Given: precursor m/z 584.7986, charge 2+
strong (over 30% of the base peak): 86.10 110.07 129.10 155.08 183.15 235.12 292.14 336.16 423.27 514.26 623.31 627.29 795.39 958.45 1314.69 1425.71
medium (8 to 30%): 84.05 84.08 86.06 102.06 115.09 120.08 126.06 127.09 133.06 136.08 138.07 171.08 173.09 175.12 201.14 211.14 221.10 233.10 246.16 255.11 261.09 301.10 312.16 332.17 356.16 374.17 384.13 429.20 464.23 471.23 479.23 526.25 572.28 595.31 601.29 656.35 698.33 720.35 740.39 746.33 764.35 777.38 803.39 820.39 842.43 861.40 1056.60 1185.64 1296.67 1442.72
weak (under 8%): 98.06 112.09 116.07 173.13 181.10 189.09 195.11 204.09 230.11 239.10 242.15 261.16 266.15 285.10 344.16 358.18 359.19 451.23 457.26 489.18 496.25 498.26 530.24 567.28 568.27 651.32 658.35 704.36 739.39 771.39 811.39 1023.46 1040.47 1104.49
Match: PLPPHPGHPGY (confidence 99%)
Formula: C56H77N15O13
Theoretical neutral mass: 1167.5825 Da
Bonds covered: 7 of 10
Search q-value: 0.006
Residues whose order the peaks leave open: P1-L2, G7-H8, G10-Y11
Explained peaks: 86.10 [Imm-L/I]; 623.31 [int. PPHPGH]; 336.16 [y3]; 958.45 [y9]; 110.07 [Imm-H]; 627.29 [y6]; 183.15 [a2]; 292.14 [int. HPG]; 861.40 [y8]; 764.35 [y7]; 211.14 [b2]; 526.25 [int. PHPGH]; 332.17 [int. PPH]; 136.08 [Imm-Y]; 429.20 [int. HPGH]; 239.10 [y2]; 530.24 [y5]

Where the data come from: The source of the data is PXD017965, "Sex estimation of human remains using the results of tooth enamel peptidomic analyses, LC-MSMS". The sample comes from Homo sapiens. The study tests whether LC-MS/MS peptidomics of tooth enamel can estimate the sex of human remains by detecting X- and Y-chromosome amelogenin peptides. Teeth from 23 individuals of different archaeological age, preservation state and tooth generation (deciduous and permanent) were acid-etched and analysed. Two teeth were etched three times in succession; the others were etched once. Enamel etched with 1.5 M HCl (three 4-min or one 10-min incubation), dried, desalted on SDB-XC StageTips; nanoLC on 50 cm C18 column, Q Exactive Plus, data-dependent HCD MS/MS. Recorded for this sample: material: tooth enamel (archaeological remains). Sample preparation did not include digestion with a protease.